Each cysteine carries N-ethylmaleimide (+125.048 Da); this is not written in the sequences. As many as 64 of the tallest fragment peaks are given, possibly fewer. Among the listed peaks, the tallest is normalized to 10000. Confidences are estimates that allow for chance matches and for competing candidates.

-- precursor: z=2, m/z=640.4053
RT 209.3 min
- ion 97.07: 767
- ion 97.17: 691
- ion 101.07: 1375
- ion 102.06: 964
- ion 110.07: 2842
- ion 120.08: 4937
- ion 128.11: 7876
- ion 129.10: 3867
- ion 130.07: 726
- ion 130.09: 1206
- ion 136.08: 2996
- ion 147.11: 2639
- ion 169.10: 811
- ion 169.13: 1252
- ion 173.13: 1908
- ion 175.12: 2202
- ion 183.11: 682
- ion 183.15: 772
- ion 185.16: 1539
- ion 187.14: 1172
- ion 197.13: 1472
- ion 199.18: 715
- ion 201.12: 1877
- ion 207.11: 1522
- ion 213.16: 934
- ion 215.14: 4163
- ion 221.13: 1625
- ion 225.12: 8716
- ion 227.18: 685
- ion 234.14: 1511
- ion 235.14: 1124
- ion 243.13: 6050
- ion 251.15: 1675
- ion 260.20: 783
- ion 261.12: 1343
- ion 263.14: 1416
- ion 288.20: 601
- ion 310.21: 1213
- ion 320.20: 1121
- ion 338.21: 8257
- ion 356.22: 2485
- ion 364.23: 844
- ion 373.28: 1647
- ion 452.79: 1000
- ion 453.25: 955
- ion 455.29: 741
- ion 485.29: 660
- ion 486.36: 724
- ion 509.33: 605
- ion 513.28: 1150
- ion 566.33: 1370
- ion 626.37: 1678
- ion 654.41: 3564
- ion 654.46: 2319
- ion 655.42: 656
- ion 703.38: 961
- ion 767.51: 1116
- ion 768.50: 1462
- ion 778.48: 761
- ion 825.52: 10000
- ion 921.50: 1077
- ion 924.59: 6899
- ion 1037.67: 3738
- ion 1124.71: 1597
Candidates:
1) (ac)-LSLVGNPAILLK	0.85
Theoretical neutral mass: 1278.7911 Da
Mass error: +3.8 ppm
Bonds covered: 10 of 11
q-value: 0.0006
From protein: Membrane-associated protein Hem (Hem, P55162)
Protein's organism: Drosophila melanogaster
Neutral mass: 1278.796 Da
Residues the ladder does not order: P7-A8
Peak assignments:
a1	128.11
y1-H2O	129.10
y1-NH3	130.09
y1	147.11
internal PA	169.10
internal SL-CO	173.13
internal SL-H2O	183.11
internal LV-CO	185.16
internal IL-CO	199.18
internal SL	201.12
internal LV	213.16
a2	215.14
b2-H2O	225.12
internal IL	227.18
b2	243.13
y2	260.20
b3-H2O	338.21
b3	356.22
y3	373.28
b4	455.29
y4	486.36
y6	654.46
y7	768.50
y8	825.52
y9	924.59
y10	1037.67
y11	1124.71

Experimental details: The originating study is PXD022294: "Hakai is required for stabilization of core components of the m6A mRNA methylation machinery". The analysed material came from Drosophila melanogaster. The sample: strain: S2R+; material: cells; genotype: control knockdown (lacZ dsRNA). The digesting enzyme was trypsin. Peptides were fragmented with HCD and the spectra were recorded on Q Exactive Plus.